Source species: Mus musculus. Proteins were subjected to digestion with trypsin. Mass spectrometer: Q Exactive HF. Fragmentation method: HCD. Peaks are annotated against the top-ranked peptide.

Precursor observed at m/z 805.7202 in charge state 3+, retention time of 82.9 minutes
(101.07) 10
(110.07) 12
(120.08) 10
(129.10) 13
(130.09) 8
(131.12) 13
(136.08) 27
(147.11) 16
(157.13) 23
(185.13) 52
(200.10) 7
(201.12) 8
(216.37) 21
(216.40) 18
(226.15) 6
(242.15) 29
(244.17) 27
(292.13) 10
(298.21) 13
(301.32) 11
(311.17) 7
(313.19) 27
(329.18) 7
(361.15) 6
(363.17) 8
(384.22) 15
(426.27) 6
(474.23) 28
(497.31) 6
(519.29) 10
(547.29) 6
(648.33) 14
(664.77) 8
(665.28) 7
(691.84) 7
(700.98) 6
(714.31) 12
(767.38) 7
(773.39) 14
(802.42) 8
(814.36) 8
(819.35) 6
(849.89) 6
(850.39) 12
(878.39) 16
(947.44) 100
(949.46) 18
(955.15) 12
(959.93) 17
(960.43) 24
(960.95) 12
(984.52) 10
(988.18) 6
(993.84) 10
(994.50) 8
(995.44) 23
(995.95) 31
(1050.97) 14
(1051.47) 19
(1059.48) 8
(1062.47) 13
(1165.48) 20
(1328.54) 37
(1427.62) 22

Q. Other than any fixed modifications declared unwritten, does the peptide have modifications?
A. Modifications to report: none.

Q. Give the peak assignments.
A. 147.11 y1 +K | 519.29 y4 +SRE | 648.33 y5 +E | 850.39 y7 +SD | 947.44 y8 +P | 474.23 y8++ | 1062.47 y9 +D | 1165.48 y10 +C | 1328.54 y11 +Y | 664.77 y11++ | 1427.62 y12 +V | 714.31 y12++ | 814.36 y14++ +SI | 849.89 y15++ +A | 878.39 y16++ +G | 959.93 y17++ +Y | 995.44 y18++ +A | 1059.48 y19++ +Q | 185.13 b2 +LA | 298.21 b3 +I | 426.27 b4 +Q | 497.31 b5 +A | 129.10 y1-H2O | 130.09 y1-NH3 | 1050.97 y19-NH3++ | 157.13 a2 | 200.10 int. QA | 201.12 int. SI | 242.15 int. IQ | 292.13 int. AYG | 313.19 int. AIQ | 329.18 int. GASI | 363.17 int. QAY | 384.22 int. AIQA | 101.07 Imm-Q | 136.08 Imm-Y | 960.43 y17++ isotope | 995.95 y18++ isotope | 1051.47 y19-NH3++ isotope

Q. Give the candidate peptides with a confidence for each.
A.
* LAIQAYGASIVYCDPSDESREK: 99%